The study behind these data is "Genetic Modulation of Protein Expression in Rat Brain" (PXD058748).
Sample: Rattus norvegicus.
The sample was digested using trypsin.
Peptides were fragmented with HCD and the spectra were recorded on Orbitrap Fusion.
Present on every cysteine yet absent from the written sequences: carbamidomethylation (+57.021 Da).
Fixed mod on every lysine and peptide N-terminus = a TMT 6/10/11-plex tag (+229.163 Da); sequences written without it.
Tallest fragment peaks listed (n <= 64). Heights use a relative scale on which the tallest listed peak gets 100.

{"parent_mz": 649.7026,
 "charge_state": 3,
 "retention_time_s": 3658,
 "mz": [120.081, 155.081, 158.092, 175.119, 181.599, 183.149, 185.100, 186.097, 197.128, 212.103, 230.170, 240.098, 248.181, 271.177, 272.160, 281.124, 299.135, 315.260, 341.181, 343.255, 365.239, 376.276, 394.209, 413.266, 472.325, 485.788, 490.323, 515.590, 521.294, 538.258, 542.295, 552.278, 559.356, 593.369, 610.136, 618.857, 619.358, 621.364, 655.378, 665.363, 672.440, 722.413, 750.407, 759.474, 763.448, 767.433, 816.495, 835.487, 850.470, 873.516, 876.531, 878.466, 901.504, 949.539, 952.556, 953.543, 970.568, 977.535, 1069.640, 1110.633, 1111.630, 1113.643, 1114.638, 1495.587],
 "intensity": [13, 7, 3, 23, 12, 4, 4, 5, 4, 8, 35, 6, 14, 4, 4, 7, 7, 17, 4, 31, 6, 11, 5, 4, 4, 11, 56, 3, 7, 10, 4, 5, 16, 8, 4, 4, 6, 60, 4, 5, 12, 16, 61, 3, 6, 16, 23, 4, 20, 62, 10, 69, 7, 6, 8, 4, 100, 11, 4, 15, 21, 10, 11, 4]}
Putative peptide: IFMEQVPGGSLSALLR (prob. 99%)
Chemical formula: C85[13C]4H148N21[15N]O24S
Theoretical neutral mass: 1946.0862 Da
Share of listed intensity explained: 75%
Bonds covered: 13 of 15
Peaks accounted for: F immonium = 120.081, int PG = 155.081, y1-NH3+ = 158.092, y1+ = 175.119, int VP = 197.128, int PGG = 212.103, tag ion = 230.170, y2-NH3+ = 271.177, int LSA = 272.160, int PGGS = 299.135, a1+ = 315.260, b1+ = 343.255, y4+ = 472.325, y10++ = 485.788, b2+ = 490.323, y5+ = 559.356, a3+ = 593.369, b3+ = 621.364, y6+ = 672.440, a4+ = 722.413, b4+ = 750.407, y7+ = 759.474, y8+ = 816.495, a5+ = 850.470, y9+ = 873.516, b5+ = 878.466, a6+ = 949.539, y10-H2O+ = 952.556, y10-NH3+ = 953.543, y10+ = 970.568, b6+ = 977.535, y11+ = 1069.640